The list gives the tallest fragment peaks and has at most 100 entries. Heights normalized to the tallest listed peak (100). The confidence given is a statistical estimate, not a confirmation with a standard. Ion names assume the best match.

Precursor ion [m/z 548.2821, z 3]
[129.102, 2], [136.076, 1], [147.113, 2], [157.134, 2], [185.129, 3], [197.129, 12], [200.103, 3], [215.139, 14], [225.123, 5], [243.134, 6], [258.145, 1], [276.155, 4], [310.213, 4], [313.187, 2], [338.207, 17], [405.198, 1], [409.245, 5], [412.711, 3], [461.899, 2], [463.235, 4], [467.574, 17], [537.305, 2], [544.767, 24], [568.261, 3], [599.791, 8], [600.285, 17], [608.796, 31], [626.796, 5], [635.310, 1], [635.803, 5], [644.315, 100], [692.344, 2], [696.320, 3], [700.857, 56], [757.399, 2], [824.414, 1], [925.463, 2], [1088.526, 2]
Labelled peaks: 147.113 [y1 +K], 276.155 [y2 +E], 405.198 [y3 +E], 568.261 [y4 +Y], 696.320 [y5 +Q], 824.414 [y6 +K], 412.711 [y6++], 925.463 [y7 +T], 463.235 [y7++], 1088.526 [y8 +Y], 544.767 [y8++], 608.796 [y9++ +Q], 644.315 [y10++ +A], 700.857 [y11++ +L], 467.574 [y11+++], 757.399 [y12++ +L], 243.134 [b2 +EL], 129.102 [y1-H2O], 258.145 [y2-H2O], 599.791 [y9-H2O++], 600.285 [y9-NH3++], 635.310 [y10-H2O++], 635.803 [y10-NH3++], 692.344 [y11-NH3++], 225.123 [b2-H2O], 338.207 [b3-H2O], 409.245 [b4-H2O], 537.305 [b5-H2O], 215.139 [a2], 157.134 [int(LA-CO)], 185.129 [int(LA)], 200.103 [int(AQ)], 313.187 [int(LAQ)], 136.076 [imm. Y]
Top candidate: ELLAQYTKQYEEK [high]
PTMs: none
Molecular formula: C74H115N17O25
Backbone bonds with an ion: 12 of 12
Neutral mass: 1641.824 Da
Residues the ladder does not order: none

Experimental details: The sample: run type: standard. Fragmentation mode: HCD. No biological sample was used; the peptides were synthesised.